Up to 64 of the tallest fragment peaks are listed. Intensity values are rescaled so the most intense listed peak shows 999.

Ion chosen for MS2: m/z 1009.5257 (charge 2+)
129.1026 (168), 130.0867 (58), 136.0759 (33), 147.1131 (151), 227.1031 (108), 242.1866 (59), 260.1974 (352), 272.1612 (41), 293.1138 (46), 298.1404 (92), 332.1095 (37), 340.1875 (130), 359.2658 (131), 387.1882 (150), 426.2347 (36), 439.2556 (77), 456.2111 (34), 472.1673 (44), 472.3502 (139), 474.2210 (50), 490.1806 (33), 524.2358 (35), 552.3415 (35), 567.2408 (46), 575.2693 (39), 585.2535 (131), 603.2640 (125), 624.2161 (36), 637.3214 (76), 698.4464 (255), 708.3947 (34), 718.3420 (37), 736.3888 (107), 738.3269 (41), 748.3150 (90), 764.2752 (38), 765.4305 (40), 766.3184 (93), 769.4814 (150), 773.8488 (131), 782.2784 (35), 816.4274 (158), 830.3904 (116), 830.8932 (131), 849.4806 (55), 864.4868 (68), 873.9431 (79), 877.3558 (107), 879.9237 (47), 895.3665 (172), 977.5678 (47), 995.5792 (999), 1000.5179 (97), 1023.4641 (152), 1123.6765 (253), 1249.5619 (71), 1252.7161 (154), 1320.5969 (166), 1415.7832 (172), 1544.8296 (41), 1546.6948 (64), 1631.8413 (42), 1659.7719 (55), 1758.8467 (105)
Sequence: TGIDSEYEKPEAPELVLK (confidence 99%)
PTMs: none; Formula: C90H144N20O32; Theoretical neutral mass: 2017.0256 Da; Precursor error: +5.6 ppm; Bond coverage: 13 of 17; Protein: Bifunctional 3'-phosphoadenosine 5'-phosphosulfate synthase 1 (PAPSS1, O43252); Protein positions: 186-203; Taxon: Homo sapiens; Measured neutral mass: 2017.037 Da
Peak annotations: y1-H2O = 129.10; y1-NH3 = 130.09; immonium Y = 136.08; y1 = 147.11; PE internal = 227.10; y2-H2O = 242.19; y2 = 260.20; b3 = 272.16; EY internal = 293.11; PEA internal = 298.14; DSE internal = 332.11; PEL internal = 340.19; y3 = 359.27; b4 = 387.19; KPEA internal = 426.23; PELV internal = 439.26; b5-H2O = 456.21; y4 = 472.35; b5 = 474.22; PEAPE internal = 524.24; PELVL internal = 552.34; a6 = 575.27; b6-H2O = 585.25; b6 = 603.26; PEAPEL internal = 637.32; y6 = 698.45; y12++ = 708.39; b7-H2O = 748.32; y7 = 769.48; b14++ = 773.85; y14++ = 816.43; b15++ = 830.39; b15++ isotope = 830.89; y15++ = 873.94; b8-H2O = 877.36; b16++ = 879.92; b8 = 895.37; y9-H2O = 977.57; y9 = 995.58; prec-H2O++ = 1000.52; b9 = 1023.46; y10 = 1123.68; b11 = 1249.56; y11 = 1252.72; b12 = 1320.60; y12 = 1415.78; y13 = 1544.83; b14 = 1546.69; y14 = 1631.84; b15 = 1659.77; b16 = 1758.85

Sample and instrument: Species sampled: Homo sapiens. Fragmented by HCD.